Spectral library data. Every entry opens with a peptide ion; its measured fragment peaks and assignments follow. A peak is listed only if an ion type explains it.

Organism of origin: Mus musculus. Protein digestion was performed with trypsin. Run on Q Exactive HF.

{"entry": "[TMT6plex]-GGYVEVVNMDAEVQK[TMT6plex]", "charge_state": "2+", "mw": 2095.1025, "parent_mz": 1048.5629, "msms": [[102.056, 24, "immonium E"], [136.076, 35, "immonium Y"], [230.171, 100, "whole tag"], [287.192, 9, "b1"], [316.218, 4, "a2"], [344.213, 17, "b2"], [376.276, 39, "y1"], [479.283, 30, "a3"], [487.307, 7, "y2-NH3"], [504.335, 22, "y2"], [507.278, 38, "b3"], [578.351, 12, "a4"], [603.405, 14, "y3"], [606.346, 24, "b4"], [707.392, 14, "a5"], [732.448, 5, "y4"], [735.389, 63, "b5"], [803.483, 15, "y5"], [806.464, 8, "a6"], [834.457, 28, "b6"], [918.510, 5, "y6"], [933.525, 11, "b7"], [1163.601, 6, "y8"]]}
Assignment confidence: 99%

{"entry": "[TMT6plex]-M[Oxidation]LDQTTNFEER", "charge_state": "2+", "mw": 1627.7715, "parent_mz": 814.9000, "msms": [[101.071, 4, "immonium Q"], [112.087, 5, "immonium R-NH3"], [120.081, 10, "immonium F"], [158.093, 8, "y1-NH3"], [175.119, 41, "y1"], [230.171, 100, "whole tag"], [287.136, 4, "y2-NH3"], [304.162, 22, "y2"], [377.207, 3, "b1"], [426.294, 6, "b2-CH4SO"], [541.319, 28, "b3-CH4SO"], [580.270, 5, "y4"], [669.379, 8, "b4-CH4SO"], [677.288, 3, "y5-NH3"], [694.316, 5, "y5"], [770.426, 6, "b5-CH4SO"], [782.895, 29, "precursor-CH4SO++"], [795.365, 6, "y6"], [871.473, 4, "b6-CH4SO"], [896.412, 4, "y7"], [985.517, 9, "b7-CH4SO"], [1006.461, 4, "y8-H2O"], [1007.447, 7, "y8-NH3"], [1024.473, 20, "y8"], [1139.501, 7, "y9"], [1252.584, 6, "y10"]]}
Assignment confidence: 99%

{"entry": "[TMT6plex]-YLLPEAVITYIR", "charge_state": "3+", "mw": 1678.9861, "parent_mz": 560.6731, "msms": [[136.076, 18, "immonium Y"], [175.119, 30, "y1"], [230.171, 100, "whole tag"], [271.177, 16, "y2-NH3"], [298.140, 7, "internal-PEA"], [365.240, 7, "a1"], [393.234, 32, "b1"], [451.269, 7, "y3"], [506.319, 70, "b2"], [552.314, 26, "y4"], [591.412, 8, "a3"], [619.403, 76, "b3"], [665.399, 34, "y5"], [764.468, 14, "y6"], [817.505, 5, "a5"], [835.505, 18, "y7"], [845.500, 25, "b5"], [964.550, 6, "y8"]]}
Assignment confidence: 99%

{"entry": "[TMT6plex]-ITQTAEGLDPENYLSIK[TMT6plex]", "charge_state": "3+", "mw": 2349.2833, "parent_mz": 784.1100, "msms": [[101.072, 6, "immonium Q"], [102.056, 10, "immonium E"], [136.076, 25, "immonium Y"], [143.118, 9, "internal-GL-CO"], [171.113, 7, "internal-GL"], [185.093, 8, "internal-DP-CO"], [199.108, 24, "internal-PE-CO"], [201.087, 4, "internal-AE"], [213.088, 9, "internal-DP"], [227.103, 38, "internal-PE"], [229.119, 4, "internal-LD"], [230.171, 79, "whole tag"], [244.093, 5, "internal-EN"], [250.119, 12, "internal-NY-CO"], [258.109, 4, "internal-AEG"], [278.114, 8, "internal-NY"], [286.140, 4, "internal-GLD"], [315.260, 14, "a1"], [324.120, 4, "internal-DPE-H2O"], [341.146, 40, "internal-PEN"], [342.130, 9, "internal-DPE"], [343.255, 26, "b1"], [376.276, 100, "y1"], [444.303, 19, "b2"], [456.174, 4, "internal-DPEN"], [489.361, 44, "y2"], [504.210, 18, "internal-PENY"], [544.367, 7, "a3"], [554.351, 4, "b3-H2O"], [572.362, 31, "b3"], [576.393, 100, "y3"], [645.413, 8, "a4"], [655.400, 12, "b4-H2O"], [673.410, 39, "b4"], [689.477, 50, "y4"], [726.439, 7, "b5-H2O"], [744.450, 30, "b5"], [845.498, 8, "a6"], [852.542, 13, "y5"], [873.490, 33, "b6"], [930.512, 48, "b7"], [966.588, 8, "y6"], [1015.602, 9, "a8"], [1043.598, 14, "b8"], [1140.613, 7, "b9-H2O"], [1158.623, 57, "b9"], [1192.681, 7, "y8"]]}
Assignment confidence: 90%